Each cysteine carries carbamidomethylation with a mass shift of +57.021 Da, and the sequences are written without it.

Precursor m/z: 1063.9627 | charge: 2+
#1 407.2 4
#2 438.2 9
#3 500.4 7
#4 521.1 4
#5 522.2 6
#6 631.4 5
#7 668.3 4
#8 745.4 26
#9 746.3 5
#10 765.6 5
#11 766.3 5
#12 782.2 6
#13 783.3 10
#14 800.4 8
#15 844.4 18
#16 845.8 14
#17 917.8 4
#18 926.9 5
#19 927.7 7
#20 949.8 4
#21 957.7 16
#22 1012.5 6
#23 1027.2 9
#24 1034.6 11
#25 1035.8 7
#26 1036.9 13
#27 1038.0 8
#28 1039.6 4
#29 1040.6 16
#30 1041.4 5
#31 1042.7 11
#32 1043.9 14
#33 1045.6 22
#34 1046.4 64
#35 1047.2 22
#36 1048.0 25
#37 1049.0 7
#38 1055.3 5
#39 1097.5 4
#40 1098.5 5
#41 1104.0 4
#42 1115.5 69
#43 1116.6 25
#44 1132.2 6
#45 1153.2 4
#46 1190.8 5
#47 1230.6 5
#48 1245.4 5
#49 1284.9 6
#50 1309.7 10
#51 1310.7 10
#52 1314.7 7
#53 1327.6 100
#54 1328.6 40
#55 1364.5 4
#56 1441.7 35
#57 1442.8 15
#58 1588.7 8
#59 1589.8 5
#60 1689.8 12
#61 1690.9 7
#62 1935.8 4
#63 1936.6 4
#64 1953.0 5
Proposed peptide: NCYTFNPDGTIVNMMGHR, probability 99%
Modified residues: only the fixed ones; Theoretical neutral mass: 2125.9132 Da; Error: -1.1 ppm; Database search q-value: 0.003; Protein: Bromodomain-containing factor 1 (BDF1, P35817); Location: 392-409; Precursor neutral mass: 2125.911 Da
Explained peaks: [(500.4, "y4"), (631.4, "y5"), (745.4, "y6"), (844.4, "y7"), (1115.5, "y10"), (1230.6, "y11"), (1327.6, "y12"), (1441.7, "y13"), (1588.7, "y14"), (1689.8, "y15"), (845.8, "y15++"), (926.9, "y16++"), (438.2, "b3"), (800.4, "b6"), (1012.5, "b8"), (1953.0, "b17"), (1040.6, "y9-H2O"), (1097.5, "y10-H2O"), (1098.5, "y10-NH3"), (1309.7, "y12-H2O"), (522.2, "b4-NH3"), (668.3, "b5-H2O"), (782.2, "b6-H2O"), (783.3, "b6-NH3"), (1935.8, "b17-NH3"), (746.3, "y6 isotope"), (1116.6, "y10 isotope"), (1328.6, "y12 isotope"), (1442.8, "y13 isotope"), (1589.8, "y14 isotope"), (1690.9, "y15 isotope"), (1936.6, "b17-NH3 isotope")]

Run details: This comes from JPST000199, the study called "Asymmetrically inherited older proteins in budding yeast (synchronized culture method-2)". The sample was sourced from Saccharomyces cerevisiae. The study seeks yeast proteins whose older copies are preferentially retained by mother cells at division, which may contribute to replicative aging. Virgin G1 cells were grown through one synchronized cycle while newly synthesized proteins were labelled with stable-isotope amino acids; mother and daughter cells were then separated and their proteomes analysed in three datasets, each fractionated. Experimental condition: run type: fraction series; material: daughter cells; time: one synchronized cell cycle from virgin G1 cells; fraction: 14. Enzyme: trypsin. Spectra from LTQ Orbitrap. Fragment masses are of low resolution, good to about 0.5 m/z.